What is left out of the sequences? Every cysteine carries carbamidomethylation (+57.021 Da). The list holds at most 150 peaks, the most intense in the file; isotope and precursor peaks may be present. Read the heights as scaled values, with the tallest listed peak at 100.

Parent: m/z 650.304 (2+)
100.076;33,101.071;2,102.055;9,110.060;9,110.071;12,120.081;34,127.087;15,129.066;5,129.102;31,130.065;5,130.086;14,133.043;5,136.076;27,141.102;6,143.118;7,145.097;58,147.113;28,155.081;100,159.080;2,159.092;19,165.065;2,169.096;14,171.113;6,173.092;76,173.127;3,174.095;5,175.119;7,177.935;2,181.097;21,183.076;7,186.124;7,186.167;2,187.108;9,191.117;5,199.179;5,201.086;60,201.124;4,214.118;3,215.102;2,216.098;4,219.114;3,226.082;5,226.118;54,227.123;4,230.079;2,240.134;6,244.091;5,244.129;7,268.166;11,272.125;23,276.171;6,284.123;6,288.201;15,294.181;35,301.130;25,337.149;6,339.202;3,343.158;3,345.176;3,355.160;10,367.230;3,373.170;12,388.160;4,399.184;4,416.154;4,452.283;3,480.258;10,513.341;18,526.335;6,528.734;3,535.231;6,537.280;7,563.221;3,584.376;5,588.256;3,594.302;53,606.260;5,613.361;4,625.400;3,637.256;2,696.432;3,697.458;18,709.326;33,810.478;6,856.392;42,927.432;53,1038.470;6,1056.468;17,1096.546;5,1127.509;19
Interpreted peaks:
| m/z | ion |
|---|---|
| 147.113 | y1 +K |
| 294.181 | y2 +F |
| 480.258 | y3 +W |
| 537.280 | y4 +G |
| 594.302 | y5 +G |
| 709.326 | y6 +D |
| 856.392 | y7 +F |
| 927.432 | y8 +A |
| 1056.468 | y9 +E |
| 528.734 | y9++ |
| 1127.509 | y10 +A |
| 173.092 | b2 +AT |
| 244.129 | b3 +A |
| 373.170 | b4 +E |
| 129.102 | y1-H2O |
| 130.086 | y1-NH3 |
| 276.171 | y2-H2O |
| 1038.470 | y9-H2O |
| 606.260 | y11-NH3++ |
| 155.081 | b2-H2O |
| 226.118 | b3-H2O |
| 355.160 | b4-H2O |
| 145.097 | a2 |
| 345.176 | a4 |
| 183.076 | internal AE-H2O |
| 201.086 | internal AE |
| 272.125 | internal AEA |
| 301.130 | internal GGW |
| 416.154 | internal DGGW |
| 102.055 | immonium E |
| 120.081 | immonium F |
| 159.092 | immonium W |
| 174.095 | b2 M+1 |
| 227.123 | b3-H2O M+1 |
Peptide matches:
* ATAEAFDGGWFK 0.99
PTMs: none | Formula: C61H82N14O18 | Explained intensity: 69% | Bonds covered: 10 of 11 | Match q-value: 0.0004 | Precursor neutral mass: 1298.593 Da | Residues whose order the peaks leave open: A1-T2

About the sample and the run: Digestion was done with trypsin. Source instrument: Q Exactive. Multiply charged fragments may be listed at their singly charged m/z, since the data were charge-deconvoluted.